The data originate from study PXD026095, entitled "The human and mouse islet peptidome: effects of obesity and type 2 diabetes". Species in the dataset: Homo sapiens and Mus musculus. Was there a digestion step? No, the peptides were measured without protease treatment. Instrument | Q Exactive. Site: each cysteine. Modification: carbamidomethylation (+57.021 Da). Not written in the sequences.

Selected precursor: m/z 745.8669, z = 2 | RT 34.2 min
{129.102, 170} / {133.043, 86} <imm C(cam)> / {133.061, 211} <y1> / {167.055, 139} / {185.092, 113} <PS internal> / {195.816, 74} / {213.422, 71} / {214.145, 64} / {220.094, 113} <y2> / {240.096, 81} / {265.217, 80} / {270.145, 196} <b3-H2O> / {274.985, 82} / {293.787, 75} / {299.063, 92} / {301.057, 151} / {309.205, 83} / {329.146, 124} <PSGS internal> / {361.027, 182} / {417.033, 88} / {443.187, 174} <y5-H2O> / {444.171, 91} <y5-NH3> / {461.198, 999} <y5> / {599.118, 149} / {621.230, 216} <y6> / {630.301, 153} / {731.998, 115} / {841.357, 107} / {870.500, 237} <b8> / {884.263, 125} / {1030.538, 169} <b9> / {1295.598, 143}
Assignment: TSVLKNNLCPSGSN
P(correct): 90%
Could also be: none
PTMs: only the fixed ones
Calculated monoisotopic mass: 1489.7195 Da
Precursor mass error: -0.2 ppm
Bonds covered: 4 of 13
Protein: CD81 antigen (CD81, P60033)
Stretches of unproven order: T1-L8, P10-G12